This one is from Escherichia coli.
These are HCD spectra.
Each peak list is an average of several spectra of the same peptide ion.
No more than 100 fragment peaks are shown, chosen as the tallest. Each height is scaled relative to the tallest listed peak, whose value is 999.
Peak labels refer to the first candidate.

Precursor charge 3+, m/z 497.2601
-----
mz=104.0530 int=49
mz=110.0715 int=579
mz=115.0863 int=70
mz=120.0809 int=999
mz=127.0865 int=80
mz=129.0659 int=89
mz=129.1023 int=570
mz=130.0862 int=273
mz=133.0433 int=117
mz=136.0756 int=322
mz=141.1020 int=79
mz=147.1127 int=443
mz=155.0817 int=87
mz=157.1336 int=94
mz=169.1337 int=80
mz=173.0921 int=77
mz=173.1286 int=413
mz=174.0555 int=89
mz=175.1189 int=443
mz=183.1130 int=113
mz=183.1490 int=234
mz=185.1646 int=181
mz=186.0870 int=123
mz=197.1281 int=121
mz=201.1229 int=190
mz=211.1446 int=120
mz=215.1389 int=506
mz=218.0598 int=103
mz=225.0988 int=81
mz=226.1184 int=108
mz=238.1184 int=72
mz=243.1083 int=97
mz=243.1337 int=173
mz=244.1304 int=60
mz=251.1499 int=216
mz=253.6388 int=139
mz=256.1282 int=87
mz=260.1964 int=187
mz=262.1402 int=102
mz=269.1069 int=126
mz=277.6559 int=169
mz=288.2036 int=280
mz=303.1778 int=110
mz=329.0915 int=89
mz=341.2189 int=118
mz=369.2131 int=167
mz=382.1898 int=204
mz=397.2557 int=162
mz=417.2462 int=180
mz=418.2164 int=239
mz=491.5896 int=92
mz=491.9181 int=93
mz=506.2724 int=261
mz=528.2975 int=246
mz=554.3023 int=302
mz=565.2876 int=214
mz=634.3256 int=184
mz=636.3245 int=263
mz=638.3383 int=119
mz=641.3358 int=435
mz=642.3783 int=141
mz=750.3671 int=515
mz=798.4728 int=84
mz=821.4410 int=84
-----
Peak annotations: 120.0809 F immonium, 110.0715 H immonium, 750.3671 b6, 175.1189 y1, 641.3358 y5, 554.3023 y4, 288.2036 y2, 636.3245 b5, 418.2164 b3, 565.2876 b4, 417.2462 y3, 277.6559 y4²⁺
Peptide matches: {"RNFFANVSHELR": 0.99}
Elemental formula: C66H100N22O18
Calculated mass: 1488.7586 Da
Taxon: Escherichia coli